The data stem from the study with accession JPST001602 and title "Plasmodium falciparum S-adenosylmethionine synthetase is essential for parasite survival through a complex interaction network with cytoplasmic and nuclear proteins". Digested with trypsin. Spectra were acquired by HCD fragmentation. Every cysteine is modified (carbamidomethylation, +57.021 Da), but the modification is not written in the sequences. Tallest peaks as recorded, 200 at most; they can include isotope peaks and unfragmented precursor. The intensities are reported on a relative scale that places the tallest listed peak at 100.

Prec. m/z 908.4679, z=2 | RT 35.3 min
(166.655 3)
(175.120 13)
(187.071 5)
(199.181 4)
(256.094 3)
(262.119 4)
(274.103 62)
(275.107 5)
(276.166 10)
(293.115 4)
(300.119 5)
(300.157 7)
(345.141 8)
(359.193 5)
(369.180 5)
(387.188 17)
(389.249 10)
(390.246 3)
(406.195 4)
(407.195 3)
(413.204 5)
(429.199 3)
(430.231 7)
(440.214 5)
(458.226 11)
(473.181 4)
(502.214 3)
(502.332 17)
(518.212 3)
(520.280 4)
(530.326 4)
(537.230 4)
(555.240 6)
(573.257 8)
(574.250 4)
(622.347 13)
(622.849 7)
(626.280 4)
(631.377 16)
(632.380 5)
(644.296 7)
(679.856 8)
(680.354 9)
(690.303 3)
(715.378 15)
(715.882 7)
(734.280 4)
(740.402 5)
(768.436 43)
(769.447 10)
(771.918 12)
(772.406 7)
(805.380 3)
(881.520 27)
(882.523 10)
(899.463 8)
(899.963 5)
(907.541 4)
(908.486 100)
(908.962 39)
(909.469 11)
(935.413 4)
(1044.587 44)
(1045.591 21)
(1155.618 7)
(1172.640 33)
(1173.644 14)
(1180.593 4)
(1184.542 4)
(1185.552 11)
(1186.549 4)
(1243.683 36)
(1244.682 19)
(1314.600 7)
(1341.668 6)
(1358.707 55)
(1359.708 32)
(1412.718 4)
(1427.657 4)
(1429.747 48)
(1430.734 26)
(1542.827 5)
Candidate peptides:
* SGELADAQYLHELLTR	confident, 99%
Elemental formula: C79H126N22O27
Calculated monoisotopic mass: 1814.9163 Da
Precursor error: +2.7 ppm
Explained intensity: 72%
Backbone bonds with an ion: 13 of 15
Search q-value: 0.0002
Neutral mass: 1814.921 Da
Specificity: one end was not made by the enzyme
Annotation: 175.120 is y1; 187.071 is GE internal; 256.094 is b3-H2O; 274.103 is b3; 275.107 is b3 iso1; 276.166 is y2; 300.157 is GEL internal; 359.193 is a4; 369.180 is b4-H2O; 387.188 is b4; 389.249 is y3; 429.199 is ELAD internal; 430.231 is a5; 440.214 is b5-H2O; 458.226 is b5; 502.332 is y4; 555.240 is b6-H2O; 573.257 is b6; 622.347 is y10++; 622.849 is y10++ iso1; 626.280 is b7-H2O; 631.377 is y5; 632.380 is y5 iso1; 644.296 is b7; 679.856 is y11++; 680.354 is y11++ iso1; 715.378 is y12++; 715.882 is y12++ iso1; 768.436 is y6; 771.918 is y13++; 881.520 is y7; 882.523 is y7 iso1; 899.463 is precursor-H2O++; 899.963 is precursor-H2O++ iso1; 935.413 is b9; 1044.587 is y8; 1045.591 is y8 iso1; 1155.618 is y9-NH3; 1172.640 is y9; 1173.644 is y9 iso1; 1185.552 is b11; 1186.549 is b11 iso1; 1243.683 is y10; 1244.682 is y10 iso1; 1314.600 is b12; 1341.668 is y11-NH3; 1358.707 is y11; 1359.708 is y11 iso1; 1412.718 is y12-NH3; 1429.747 is y12; 1542.827 is y13